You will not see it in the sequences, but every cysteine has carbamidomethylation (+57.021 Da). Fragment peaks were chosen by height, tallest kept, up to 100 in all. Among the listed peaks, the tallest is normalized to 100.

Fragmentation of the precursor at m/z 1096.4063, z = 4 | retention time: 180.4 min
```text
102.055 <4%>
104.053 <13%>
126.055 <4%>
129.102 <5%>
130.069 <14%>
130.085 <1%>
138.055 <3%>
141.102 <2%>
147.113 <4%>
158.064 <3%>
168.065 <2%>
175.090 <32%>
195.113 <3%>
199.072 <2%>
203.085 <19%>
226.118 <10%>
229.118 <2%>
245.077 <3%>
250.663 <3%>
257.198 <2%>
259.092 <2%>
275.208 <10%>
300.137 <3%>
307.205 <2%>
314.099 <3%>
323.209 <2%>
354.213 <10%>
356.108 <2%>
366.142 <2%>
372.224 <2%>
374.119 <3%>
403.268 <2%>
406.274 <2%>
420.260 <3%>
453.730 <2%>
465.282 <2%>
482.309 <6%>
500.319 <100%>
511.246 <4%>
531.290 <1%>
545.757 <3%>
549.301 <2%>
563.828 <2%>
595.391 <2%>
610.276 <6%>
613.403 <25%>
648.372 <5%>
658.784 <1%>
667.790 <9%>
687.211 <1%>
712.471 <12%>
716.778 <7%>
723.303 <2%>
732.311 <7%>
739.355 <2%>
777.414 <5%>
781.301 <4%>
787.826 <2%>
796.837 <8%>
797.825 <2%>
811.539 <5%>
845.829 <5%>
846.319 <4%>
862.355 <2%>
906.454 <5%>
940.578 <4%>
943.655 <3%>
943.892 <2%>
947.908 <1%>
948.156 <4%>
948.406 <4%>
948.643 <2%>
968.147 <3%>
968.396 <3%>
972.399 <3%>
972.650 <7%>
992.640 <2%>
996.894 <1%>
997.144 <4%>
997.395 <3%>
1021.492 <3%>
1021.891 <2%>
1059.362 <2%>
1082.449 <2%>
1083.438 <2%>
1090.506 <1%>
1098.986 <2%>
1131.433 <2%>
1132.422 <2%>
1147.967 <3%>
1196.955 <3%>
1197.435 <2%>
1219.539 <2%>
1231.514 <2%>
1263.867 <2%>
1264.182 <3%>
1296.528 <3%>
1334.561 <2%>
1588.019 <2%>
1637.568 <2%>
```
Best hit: MAPPPKEVEEDS[Phospho]EDEEMS[Phospho]EDEEDDS[Phospho]S[Phospho]GEEVVIPQKK, uncertain, 55% or anything else, uncertain, 45%
Neutral mass: 4381.596 Da
Assigned peaks: y4 at 500.319, a2 at 175.090, y5 at 613.403, b2 at 203.085, imm M at 104.053, y6 at 712.471, int PQK at 354.213, int PQ at 226.118, y2 at 275.208, y4-H2O at 482.309, int PPPKEV at 648.372, y7 at 811.539, y1-H2O at 129.102, y1 at 147.113, imm E at 102.055, y8 at 940.578, b3 at 300.137, y20-H3PO4^2 at 1196.955, int PPPK at 420.260, int ED at 245.077, y4^2 at 250.663, int EED at 374.119, int PP at 195.113, int EE at 259.092, y2-H2O at 257.198, y3 at 403.268, int PPK at 323.209, y7^2 at 406.274, y5^2 at 307.205, int EV at 229.118, y19-H3PO4^2 at 1131.433, y10^2 at 563.828, int EED-H2O at 356.108, y13-H3PO4^2 at 739.355, int PPPKE at 549.301, y1-NH3 at 130.085

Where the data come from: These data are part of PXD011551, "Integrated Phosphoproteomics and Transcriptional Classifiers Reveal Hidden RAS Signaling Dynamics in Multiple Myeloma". Source organism: Homo sapiens. Cells lysed in guanidine HCl, trypsin digested, desalted on C18, phosphopeptides enriched by Fe3+-IMAC; nanoLC 3.5 h gradient on C18, Q Exactive Plus, data-dependent HCD, label-free. The sample: health: multiple myeloma; strain: MM.1S; extract: phosphopeptide enrichment (Fe3+-IMAC). The protein sample was treated with trypsin for digestion. Tandem mass spectra were obtained on Q Exactive Plus by means of HCD fragmentation.